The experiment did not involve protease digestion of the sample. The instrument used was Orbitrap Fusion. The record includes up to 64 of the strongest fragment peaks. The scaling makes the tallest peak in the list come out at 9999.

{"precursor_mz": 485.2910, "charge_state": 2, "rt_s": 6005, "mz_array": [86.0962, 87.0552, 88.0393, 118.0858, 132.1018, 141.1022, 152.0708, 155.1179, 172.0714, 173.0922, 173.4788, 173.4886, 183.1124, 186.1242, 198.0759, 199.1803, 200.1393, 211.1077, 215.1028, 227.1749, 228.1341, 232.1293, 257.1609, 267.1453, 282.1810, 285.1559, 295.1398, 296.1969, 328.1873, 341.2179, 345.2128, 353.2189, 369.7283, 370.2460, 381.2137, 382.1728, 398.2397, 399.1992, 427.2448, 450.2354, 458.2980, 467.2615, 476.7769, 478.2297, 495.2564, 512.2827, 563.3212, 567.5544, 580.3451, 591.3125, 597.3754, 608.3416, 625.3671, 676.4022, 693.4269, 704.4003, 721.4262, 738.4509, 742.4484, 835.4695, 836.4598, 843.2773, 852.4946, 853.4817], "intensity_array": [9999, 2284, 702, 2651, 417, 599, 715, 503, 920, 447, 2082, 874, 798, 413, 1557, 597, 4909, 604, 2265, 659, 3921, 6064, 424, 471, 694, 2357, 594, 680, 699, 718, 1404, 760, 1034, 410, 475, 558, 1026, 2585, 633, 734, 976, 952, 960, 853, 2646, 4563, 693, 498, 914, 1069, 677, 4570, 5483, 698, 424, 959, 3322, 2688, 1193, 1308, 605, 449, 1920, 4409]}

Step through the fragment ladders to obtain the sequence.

Converting the precursor at m/z 485.2910 (2+) to neutral mass gives 968.567 Da.

Beginning at water plus a proton (19.018), read the y ions from the C-terminus:
y1 118.0858: +99.0680 = V
y2 232.1293: +114.0435 = N
y3 345.2128: +113.0835 = L/I
y4 458.2980: +113.0852 = L/I
y(n) 742.4484: +284.1504 = a mass that would fit Q + R
Last y -> MH+ (whole peptide): 227.13 = a mass that would fit A + R, or L/I + N, or Q + V

Reading the b ions from the N-terminus, with a proton (1.007) as the start:
b2 228.1341: +227.1268 = a mass that would fit A + R, or L/I + N, or Q + V
b3 285.1559: +57.0218 = G
b4 399.1992: +114.0433 = N
b5 512.2827: +113.0835 = L/I
b6 625.3671: +113.0844 = L/I
b7 738.4509: +113.0838 = L/I
b8 852.4946: +114.0437 = N
From the last b ion to the whole peptide (MH+, less water): 99.07 = V

Result: <gap 227.1268>GNLLLNV, incomplete where a mass is shown. L = Leu or Ile.

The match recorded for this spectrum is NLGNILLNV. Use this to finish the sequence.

227.1268 = NL (calculated 227.127)
The whole peptide comes to 968.565 Da, against 968.567 measured.

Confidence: near certain
Labelled peaks:
- y(1), 118.09
- y(2), 232.13
- y(3), 345.21
- y(4), 458.30
- y(7), 742.45
- b(2), 228.13
- b(3), 285.16
- b(4), 399.20
- b(5), 512.28
- b(6), 625.37
- b(7), 738.45
- b(8), 852.49
- y(2)-NH3, 215.10
- y(3)-NH3, 328.19
- b(2)-NH3, 211.11
- b(3)-H2O, 267.15
- b(4)-NH3, 382.17
- b(5)-NH3, 495.26
- b(6)-NH3, 608.34
- b(7)-NH3, 721.43
- b(8)-NH3, 835.47
- a(1), 87.06
- a(2), 200.14
- a(3), 257.16
- a(6), 597.38
- precursor-NH3++, 476.78
- internal GN, 172.07
- internal IL-CO, 199.18
- internal IL, 227.17
- internal NIL, 341.22
- internal LGNI, 398.24
- immonium L/I, 86.10